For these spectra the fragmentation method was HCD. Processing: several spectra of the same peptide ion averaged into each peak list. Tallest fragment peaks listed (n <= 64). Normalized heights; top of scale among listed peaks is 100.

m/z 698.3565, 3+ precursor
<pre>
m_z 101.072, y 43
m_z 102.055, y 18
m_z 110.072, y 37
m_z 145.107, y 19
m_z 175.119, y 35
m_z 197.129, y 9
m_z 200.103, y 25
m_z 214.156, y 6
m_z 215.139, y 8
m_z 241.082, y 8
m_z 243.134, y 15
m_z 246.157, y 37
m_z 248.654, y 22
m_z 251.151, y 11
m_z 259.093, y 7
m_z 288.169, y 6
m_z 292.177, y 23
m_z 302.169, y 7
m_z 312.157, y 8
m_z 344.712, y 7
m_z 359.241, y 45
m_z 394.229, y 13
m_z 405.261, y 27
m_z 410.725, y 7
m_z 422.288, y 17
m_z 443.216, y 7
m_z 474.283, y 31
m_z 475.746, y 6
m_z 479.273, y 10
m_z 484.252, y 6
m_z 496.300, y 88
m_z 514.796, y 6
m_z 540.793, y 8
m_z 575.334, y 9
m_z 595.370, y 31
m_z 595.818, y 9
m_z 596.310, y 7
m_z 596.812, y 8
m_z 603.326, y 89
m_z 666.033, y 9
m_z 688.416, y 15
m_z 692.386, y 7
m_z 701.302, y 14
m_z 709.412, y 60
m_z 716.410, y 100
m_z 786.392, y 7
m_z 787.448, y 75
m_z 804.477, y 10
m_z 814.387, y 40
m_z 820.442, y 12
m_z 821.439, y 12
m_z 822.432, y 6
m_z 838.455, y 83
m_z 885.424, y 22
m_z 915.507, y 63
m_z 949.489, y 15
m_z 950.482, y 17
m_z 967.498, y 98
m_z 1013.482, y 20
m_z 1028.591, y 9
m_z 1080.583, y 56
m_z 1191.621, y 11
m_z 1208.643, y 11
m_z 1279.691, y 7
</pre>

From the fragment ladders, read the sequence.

The precursor has m/z 698.3565 and charge 3+, which gives a neutral mass of 2092.048 Da.

y fragments, read from the C-terminus, starting with one water and one proton (19.018):
y1 175.119: +156.101 = R
y2 246.157: +71.038 = A
y3 359.241: +113.084 = L/I
y4 496.300: +137.059 = H
y5 595.370: +99.070 = V
y6 709.412: +114.042 = N
y7 838.455: +129.043 = E
y8 967.498: +129.043 = E
y9 1080.583: +113.085 = L/I
y10 1208.643: +128.060 = Q
Gap between the last y ion and the whole peptide (MH+): 884.41 = an open gap

The b ions, taken from the N-terminus, build up from a proton (1.007):
b1 292.177: +291.170 = F with the terminal +144.10
b2 405.261: +113.084 = L/I
b? 701.302: +296.041 = an open gap
b? 814.387: +113.085 = L/I
b? 885.424: +71.037 = A
b? 1013.482: +128.058 = Q

The steps fix (itraq4)-FL<296.041>LAQLEENVHLAR, where a mass stands for residues that they leave open. Any L could be I.

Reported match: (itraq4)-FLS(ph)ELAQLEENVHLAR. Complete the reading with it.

296.041 Da is S(ph)E, whose residues add up to 296.041.
Peptide mass: 2092.048 Da (calculated).

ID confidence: 0.99
Annotated peaks: imm Q 101.072, imm E 102.055, imm H 110.072, tag ion 145.107, y1 175.119, int AQ 200.103, int EL-CO 215.139, int EE-H2O 241.082, int EL 243.134, y2 246.157, y4++ 248.654, int HL 251.151, int EE 259.093, b1 292.177, y3 359.241, b2 405.261, y7-H2O++ 410.725, b3-H3PO4 474.283, y4-NH3 479.273, y8++ 484.252, y4 496.300, y9++ 540.793, y5 595.370, y10-H2O++ 595.818, y10-NH3++ 596.310, y10-NH3++ iso1 596.812, b4-H3PO4 603.326, y6-NH3 692.386, b4 701.302, y6 709.412, b5-H3PO4 716.410, a5 786.392, b6-H3PO4 787.448, b5 814.387, y7-H2O 820.442, y7-H2O iso1 821.439, y7-H2O iso2 822.432, y7 838.455, b6 885.424, b7-H3PO4 915.507, y8-H2O 949.489, y8-H2O iso1 950.482, y8 967.498, b7 1013.482, b8-H3PO4 1028.591, y9 1080.583, y10-NH3 1191.621, y10 1208.643